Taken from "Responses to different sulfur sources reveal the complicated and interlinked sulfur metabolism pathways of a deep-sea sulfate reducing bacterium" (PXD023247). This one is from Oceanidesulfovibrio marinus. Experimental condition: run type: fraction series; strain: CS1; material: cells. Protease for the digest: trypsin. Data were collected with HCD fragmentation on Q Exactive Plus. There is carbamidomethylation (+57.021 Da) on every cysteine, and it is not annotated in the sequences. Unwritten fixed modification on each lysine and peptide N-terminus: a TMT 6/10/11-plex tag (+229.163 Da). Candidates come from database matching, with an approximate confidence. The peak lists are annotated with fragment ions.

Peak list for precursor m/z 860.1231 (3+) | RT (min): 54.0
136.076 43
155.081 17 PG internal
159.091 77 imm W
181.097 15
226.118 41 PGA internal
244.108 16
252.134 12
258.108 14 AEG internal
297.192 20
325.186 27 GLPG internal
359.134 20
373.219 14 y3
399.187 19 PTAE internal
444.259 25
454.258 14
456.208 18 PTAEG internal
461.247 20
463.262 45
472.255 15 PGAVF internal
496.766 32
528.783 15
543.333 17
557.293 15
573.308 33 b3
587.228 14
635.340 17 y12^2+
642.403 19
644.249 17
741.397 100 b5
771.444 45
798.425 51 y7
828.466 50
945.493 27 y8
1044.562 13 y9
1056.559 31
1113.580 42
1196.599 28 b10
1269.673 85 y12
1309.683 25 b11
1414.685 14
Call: DVEPAPTAEGLPGAVFPWAAPTR (90%)
Chemical formula: C116[13C]4H181N28[15N]O34 | Explained intensity: 53% | Bond coverage: 8 of 22 | Order not fixed by the main ion series: D1-E3, P4-A5, P6-G10, P12-A14, P17-A20, P21-R23